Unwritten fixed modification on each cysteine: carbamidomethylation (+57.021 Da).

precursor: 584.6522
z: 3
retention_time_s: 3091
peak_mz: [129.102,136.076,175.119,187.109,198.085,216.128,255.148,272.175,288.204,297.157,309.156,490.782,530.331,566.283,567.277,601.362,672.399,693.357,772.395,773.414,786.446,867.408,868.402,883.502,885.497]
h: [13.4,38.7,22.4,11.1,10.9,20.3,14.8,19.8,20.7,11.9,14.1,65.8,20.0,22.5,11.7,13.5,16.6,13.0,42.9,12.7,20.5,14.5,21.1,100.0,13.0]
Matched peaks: 175.12 is y1 | 288.20 is y2 | 297.16 is int(PQA) | 309.16 is int(NPP) | 490.78 is y9 2+ | 530.33 is y4 | 601.36 is y5 | 672.40 is y6 | 772.40 is b7 | 786.45 is y7 | 883.50 is y8
Putative IDs:
1. LPQAFTNPPNAALEIR [99%]
Error: -1.1 ppm; Share of listed intensity explained: 59%; Precursor neutral mass: 1750.935 Da; Order not shown by the fragments: L1-N7, L13-E14

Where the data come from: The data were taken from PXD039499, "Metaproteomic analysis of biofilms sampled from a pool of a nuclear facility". Sample details: organism: biofilm bacterial community (Sphingomonas, Caulobacter, Acidovorax); material: biofilm scraped from pool wall; setting: storage pool for radioactive materials in a nuclear facility. Enzyme: trypsin. The peptides were measured on Q Exactive HF.